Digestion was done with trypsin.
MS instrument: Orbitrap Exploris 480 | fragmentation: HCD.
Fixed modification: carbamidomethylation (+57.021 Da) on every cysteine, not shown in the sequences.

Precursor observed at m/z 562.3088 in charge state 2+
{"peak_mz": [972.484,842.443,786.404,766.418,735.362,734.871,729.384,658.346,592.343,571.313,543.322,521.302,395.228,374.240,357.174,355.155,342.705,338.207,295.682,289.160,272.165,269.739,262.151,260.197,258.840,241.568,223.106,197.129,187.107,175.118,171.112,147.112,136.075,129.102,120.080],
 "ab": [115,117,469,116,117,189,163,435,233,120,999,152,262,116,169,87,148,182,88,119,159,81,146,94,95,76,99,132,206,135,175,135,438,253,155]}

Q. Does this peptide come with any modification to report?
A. Yes. On the peptide: cyclisation to pyroglutamate on the N-terminus.

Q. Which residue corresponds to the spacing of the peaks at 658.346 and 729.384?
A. The peaks are 71.038 apart, matching alanine (A) with residue mass 71.037.

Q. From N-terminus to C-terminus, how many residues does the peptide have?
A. Residues: 11.

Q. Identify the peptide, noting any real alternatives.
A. [-17.0265]-QILGADPAISR
Certainty: 99%

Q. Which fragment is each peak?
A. 171.11 -> internal-LG, 175.12 -> y1, 197.13 -> a2, 262.15 -> y2, 272.17 -> y5++, 338.21 -> b3, 357.17 -> internal-LGAD, 395.23 -> b4, 543.32 -> y5, 658.35 -> y6, 729.38 -> y7, 786.40 -> y8

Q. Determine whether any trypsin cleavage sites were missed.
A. Missed sites: 0.

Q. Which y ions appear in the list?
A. y1, y2, y5, y6, y7 and y8.

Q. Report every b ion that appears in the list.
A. b3 and b4.